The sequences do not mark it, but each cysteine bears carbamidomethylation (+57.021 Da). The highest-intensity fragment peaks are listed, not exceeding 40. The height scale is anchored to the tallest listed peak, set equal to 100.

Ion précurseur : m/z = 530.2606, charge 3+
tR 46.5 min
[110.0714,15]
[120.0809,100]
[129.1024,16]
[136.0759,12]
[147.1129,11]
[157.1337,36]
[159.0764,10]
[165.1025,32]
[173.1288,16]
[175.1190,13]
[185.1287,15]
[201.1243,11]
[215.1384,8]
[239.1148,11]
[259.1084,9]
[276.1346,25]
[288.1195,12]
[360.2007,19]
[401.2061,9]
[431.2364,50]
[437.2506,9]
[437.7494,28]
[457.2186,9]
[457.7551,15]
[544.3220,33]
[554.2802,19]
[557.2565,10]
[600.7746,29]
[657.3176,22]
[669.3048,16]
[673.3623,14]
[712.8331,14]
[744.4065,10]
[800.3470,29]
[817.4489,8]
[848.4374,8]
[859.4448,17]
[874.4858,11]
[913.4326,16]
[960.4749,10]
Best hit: FQLSAEIMDHQNR
How sure: fairly high, 90%
Modified residues: none
Chemical formula: C67H105N21O22S
Mass error: +8.5 ppm
Explained intensity: 51%
Cleavages seen: 8 of 12
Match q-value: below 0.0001
Protein's organism: Mus musculus
Measured neutral mass: 1587.760 Da
Annotation:
y1	175.1190
y4	554.2802
y5	669.3048
y6	800.3470
y7	913.4326
y7 2+	457.2186
y9 2+	557.2565
y10 2+	600.7746
y11 2+	657.3176
b2	276.1346
y12-NH3 2+	712.8331
b2-NH3	259.1084
internal SA	159.0764
internal LS-CO	173.1288
internal LS	201.1243
internal SAE	288.1195
internal LSAE	401.2061
Imm-H	110.0714
Imm-F	120.0809
Probable co-eluting peptide: ALTTQLTDAELAQGR/3 at m/z 529.95, with b2 185.1287, y3 360.2007, y4 431.2364, y5 544.3220, y6 673.3623, y9 960.4749

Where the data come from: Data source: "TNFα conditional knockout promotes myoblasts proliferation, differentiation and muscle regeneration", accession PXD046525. Sample: Mus musculus. Sample details: material: primary myoblasts; genotype: floxed control (Tnf flox); time: 2 days differentiation; extract: cytoplasmic protein fraction. Peptides were generated by digestion with trypsin. Fragmentation was carried out by HCD, with Orbitrap Exploris 480 as the instrument.